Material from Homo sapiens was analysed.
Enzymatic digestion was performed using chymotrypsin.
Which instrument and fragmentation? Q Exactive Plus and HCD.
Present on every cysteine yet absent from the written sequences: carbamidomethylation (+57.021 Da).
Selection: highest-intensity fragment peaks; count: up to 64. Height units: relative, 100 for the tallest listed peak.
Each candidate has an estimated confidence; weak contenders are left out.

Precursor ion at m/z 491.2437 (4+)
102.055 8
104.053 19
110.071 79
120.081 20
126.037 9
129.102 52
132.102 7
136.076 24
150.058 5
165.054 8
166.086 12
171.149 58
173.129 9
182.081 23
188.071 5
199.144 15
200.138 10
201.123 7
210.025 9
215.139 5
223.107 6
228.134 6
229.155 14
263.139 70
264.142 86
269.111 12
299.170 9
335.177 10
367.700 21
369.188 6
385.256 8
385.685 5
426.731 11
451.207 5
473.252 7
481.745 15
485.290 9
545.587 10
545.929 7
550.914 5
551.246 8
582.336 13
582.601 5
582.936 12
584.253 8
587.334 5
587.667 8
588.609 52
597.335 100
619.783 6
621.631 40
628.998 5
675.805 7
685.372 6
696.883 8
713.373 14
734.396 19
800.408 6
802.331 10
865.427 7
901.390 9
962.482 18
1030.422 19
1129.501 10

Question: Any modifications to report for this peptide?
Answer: No, none.

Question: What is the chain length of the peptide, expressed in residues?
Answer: 16 amino acid residues.

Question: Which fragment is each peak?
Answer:
132.102 y1 +L
229.155 y2 +P
385.256 y3 +R
597.335 y5 +PD
299.170 y5^2
734.396 y6 +H
367.700 y6^2
865.427 y7 +M
962.482 y8 +P
481.745 y8^2
675.805 y11^2 +PCM
545.587 y13^3 +RQ
588.609 y14^3 +E
621.631 y15^3 +V
199.144 b2 +VV
171.149 a2
369.188 PDR internal
102.055 imm E
104.053 imm M
110.071 imm H

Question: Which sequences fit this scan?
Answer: VVERQPCMPMHPDRPL (0.99)

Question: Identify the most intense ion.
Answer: The ion y5 accounts for m/z 597.335: the last 5 residues (PDRPL), charge 1+.

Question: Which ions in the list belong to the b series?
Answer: b2.

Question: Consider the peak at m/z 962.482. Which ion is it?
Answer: Ion y8 is the peak at m/z 962.482: the last 8 residues (PMHPDRPL), charge 1+.